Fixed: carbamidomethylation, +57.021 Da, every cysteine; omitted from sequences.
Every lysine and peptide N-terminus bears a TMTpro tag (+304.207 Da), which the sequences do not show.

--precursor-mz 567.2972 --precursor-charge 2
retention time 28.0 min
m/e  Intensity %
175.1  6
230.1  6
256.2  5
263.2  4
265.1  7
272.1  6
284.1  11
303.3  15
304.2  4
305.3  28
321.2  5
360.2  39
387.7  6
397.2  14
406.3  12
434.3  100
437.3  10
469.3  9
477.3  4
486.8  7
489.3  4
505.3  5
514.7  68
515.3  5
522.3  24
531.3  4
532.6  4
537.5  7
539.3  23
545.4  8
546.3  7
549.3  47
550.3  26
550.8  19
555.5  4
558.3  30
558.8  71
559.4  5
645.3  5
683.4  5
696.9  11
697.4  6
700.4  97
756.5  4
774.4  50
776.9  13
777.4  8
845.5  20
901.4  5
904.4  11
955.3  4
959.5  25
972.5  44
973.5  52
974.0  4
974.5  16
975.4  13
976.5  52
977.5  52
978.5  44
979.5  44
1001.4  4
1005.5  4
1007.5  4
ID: EPNEANR - almost certain, 99%
Mass error: +0.1 ppm | Intensity explained: 35% | Bonds covered: 6 of 6 | Source protein: Phosphatase (KY5_4167, A0A291QCK8) | Position in protein: 336-342 | Protein's organism: Streptomyces formicae | Measured neutral mass: 1132.580 Da | Stretches of unproven order: none
Marked peaks: 434.3 = b1, 700.4 = y6, 558.8 = parent-H2O^2, 774.4 = b4, 360.2 = y3, 959.5 = b6, 845.5 = b5, 406.3 = a1, 175.1 = y1, 683.4 = y6-NH3, 645.3 = b3, 531.3 = b2, 756.5 = b4-H2O, 489.3 = y4

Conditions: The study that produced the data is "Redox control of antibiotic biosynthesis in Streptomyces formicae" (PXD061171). Origin (species): Streptomyces formicae. The sample: material: whole-cell biomass; medium: SFM agar; time: 5 days growth. Enzyme: trypsin. Precursors were fragmented using CID; instrument: Orbitrap Eclipse. Fragments were measured at unit resolution, so match them within 0.5 m/z.